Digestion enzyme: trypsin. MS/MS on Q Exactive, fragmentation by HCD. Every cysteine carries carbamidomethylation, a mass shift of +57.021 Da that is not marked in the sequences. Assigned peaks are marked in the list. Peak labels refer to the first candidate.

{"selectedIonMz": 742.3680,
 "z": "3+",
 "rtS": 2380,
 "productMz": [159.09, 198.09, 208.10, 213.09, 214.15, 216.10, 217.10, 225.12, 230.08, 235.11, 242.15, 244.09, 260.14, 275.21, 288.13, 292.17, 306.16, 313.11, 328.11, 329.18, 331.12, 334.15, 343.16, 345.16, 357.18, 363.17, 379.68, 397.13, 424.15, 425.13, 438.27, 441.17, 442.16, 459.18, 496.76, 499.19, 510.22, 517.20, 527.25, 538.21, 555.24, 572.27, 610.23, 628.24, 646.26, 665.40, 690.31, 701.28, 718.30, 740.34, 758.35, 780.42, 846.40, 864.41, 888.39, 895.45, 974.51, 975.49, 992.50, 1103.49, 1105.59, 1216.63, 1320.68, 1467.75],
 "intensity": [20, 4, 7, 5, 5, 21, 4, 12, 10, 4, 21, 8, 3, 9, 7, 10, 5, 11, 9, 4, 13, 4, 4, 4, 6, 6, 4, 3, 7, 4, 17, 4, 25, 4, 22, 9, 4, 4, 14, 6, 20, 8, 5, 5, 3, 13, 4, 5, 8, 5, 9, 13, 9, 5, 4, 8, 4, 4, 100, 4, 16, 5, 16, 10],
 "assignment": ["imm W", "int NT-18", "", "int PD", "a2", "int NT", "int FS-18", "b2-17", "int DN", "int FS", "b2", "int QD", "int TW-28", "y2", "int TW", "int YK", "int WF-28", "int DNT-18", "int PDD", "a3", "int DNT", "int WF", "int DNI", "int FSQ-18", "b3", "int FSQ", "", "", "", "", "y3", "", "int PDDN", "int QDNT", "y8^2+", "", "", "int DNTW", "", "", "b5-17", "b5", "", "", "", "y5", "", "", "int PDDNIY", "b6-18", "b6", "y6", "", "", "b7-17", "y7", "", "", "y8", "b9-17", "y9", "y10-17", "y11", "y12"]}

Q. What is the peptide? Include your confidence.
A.
- IQDNTWFSQLPDDNIYKK	99%

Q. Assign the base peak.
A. m/z 992.50, ion y8, the last 8 residues (PDDNIYKK), charge 1+.